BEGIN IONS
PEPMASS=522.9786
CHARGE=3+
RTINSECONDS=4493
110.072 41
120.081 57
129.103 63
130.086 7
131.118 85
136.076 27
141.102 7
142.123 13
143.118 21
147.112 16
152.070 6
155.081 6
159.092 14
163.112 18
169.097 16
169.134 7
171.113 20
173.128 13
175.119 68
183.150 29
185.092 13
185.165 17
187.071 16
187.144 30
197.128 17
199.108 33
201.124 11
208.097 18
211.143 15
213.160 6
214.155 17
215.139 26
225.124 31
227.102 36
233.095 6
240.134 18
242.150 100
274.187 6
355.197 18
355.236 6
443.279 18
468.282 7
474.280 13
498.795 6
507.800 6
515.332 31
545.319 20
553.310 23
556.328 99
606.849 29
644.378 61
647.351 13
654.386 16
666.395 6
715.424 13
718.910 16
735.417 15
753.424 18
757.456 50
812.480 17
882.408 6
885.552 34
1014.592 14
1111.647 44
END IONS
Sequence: LQLTPEKLEQLVR (confidence 99%)
Modifications: none
Elemental formula: C70H123N19O21
Theoretical neutral mass: 1565.9141 Da
Error: -0.1 ppm
Intensity explained: 56%
Bonds covered: 10 of 12
From protein: Trigger factor (MXAN_6153, Q1CZ89)
Protein positions: 329-341
Identified fragments: 171.113 is internal TP-CO, 175.119 is y1, 185.165 is internal LV-CO, 187.144 is internal LT-CO, 197.128 is internal LT-H2O, 199.108 is internal TP, 213.160 is internal LV, 214.155 is a2, 215.139 is internal LT, 225.124 is b2-NH3, 227.102 is internal PE, 242.150 is b2, 274.187 is y2, 355.197 is internal PEK, 355.236 is b3, 443.279 is y7++, 468.282 is internal PEKL, 498.795 is y8-H2O++, 507.800 is y8++, 515.332 is y4, 556.328 is y9++, 606.849 is y10++, 644.378 is y5, 654.386 is y11-H2O++, 718.910 is y12-NH3++, 757.456 is y6, 885.552 is y7, 1014.592 is y8, 1111.647 is y9

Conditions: This one is from Myxococcus xanthus DK 1622. Sample details: strain: DK1622 derivative. Protein cleavage by trypsin. MS instrument: Q Exactive.